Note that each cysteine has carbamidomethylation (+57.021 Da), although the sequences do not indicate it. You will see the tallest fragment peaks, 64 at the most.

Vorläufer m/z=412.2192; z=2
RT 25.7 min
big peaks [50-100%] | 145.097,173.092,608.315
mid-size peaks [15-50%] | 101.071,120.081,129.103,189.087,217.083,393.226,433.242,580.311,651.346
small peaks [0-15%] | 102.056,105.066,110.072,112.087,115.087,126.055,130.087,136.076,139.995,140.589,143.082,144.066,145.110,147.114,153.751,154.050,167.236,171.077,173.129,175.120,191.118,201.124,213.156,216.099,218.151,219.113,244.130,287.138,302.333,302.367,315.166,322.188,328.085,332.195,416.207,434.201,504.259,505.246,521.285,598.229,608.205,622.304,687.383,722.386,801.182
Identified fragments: {"internal-AA-CO": 115.087, "F immonium": 120.081, "y1-H2O": 129.103, "y1-NH3": 130.087, "internal-AA": 143.082, "a2": 145.097, "y1": 147.114, "b2": 173.092, "internal-AF-CO": 191.118, "y2-NH3": 201.124, "internal-TN": 216.099, "y2": 218.151, "internal-AF": 219.113, "b3": 244.130, "internal-TNA": 287.138, "y3-NH3": 315.166, "y3": 332.195, "y4": 433.242, "internal-AFTN": 434.201, "y5": 580.311, "y6": 651.346, "y7": 722.386}
Possible identities:
  TAAFTNAK [very high]
Mass error: +0.3 ppm; Backbone bonds with an ion: 7 of 7; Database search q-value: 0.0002; Species: Saccharomyces cerevisiae

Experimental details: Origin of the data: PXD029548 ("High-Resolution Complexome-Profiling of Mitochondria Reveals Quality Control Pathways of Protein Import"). The sample derives from Saccharomyces cerevisiae. The sample: material: isolated mitochondria; extract: digitonin-solubilised protein complexes, blue native gel slice; fraction: gel slice 113. The protease here was trypsin. The spectra were recorded on Orbitrap Exploris 480.